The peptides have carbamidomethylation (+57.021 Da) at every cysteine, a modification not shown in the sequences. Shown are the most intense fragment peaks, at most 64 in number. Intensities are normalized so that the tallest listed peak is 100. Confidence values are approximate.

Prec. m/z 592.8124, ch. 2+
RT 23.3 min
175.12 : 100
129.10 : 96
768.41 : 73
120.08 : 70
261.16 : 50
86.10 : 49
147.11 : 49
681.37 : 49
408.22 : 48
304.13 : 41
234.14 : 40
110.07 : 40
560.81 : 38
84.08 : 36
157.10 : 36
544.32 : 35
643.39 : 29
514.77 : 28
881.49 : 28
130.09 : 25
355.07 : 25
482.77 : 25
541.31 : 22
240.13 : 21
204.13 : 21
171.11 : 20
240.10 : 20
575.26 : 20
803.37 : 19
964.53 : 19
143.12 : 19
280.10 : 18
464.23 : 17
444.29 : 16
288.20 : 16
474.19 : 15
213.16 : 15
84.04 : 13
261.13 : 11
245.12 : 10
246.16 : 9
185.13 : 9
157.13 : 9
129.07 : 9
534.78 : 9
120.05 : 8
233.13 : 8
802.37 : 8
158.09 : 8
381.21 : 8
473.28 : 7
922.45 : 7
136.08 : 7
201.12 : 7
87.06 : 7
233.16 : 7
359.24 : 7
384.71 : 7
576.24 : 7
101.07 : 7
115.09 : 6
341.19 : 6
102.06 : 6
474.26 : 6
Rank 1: GVM(+15.99)LSHANIAR [99%]
Error: -2.5 ppm
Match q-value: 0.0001
Protein match: Long-chain-fatty-acid--CoA ligase (MXAN_2536, Q1D9B8)
Residues: 186-196
Neutral mass: 1183.610 Da
Residues whose order the peaks leave open: G1-V2
Labelled peaks: imm. L/I = 86.10 | imm. N = 87.06 | imm. H = 110.07 | a2 = 129.10 | b2 = 157.10 | int IA-CO = 157.13 | y1-NH3 = 158.09 | y1 = 175.12 | int IA = 185.13 | int LS = 201.12 | int M(+15.99)L-CO = 233.13 | b3-CH4SO = 240.13 | y2 = 246.16 | int M(+15.99)L = 261.13 | b3 = 304.13 | y6++ = 341.19 | y3 = 359.24 | y7++ = 384.71 | y4 = 473.28 | y9-CH4SO++ = 482.77 | y9++ = 514.77 | y5 = 544.32 | parent-CH4SO++ = 560.81 | y6 = 681.37 | y7 = 768.41 | y8 = 881.49 | b9-NH3 = 922.45 | y9-CH4SO = 964.53

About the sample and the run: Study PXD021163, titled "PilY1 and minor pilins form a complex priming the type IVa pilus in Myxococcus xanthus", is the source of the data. The origin of the sample is Myxococcus xanthus DK 1622. Recorded for this sample: strain: DK1622 derivative. Proteins were digested with trypsin. The instrument used was Q Exactive.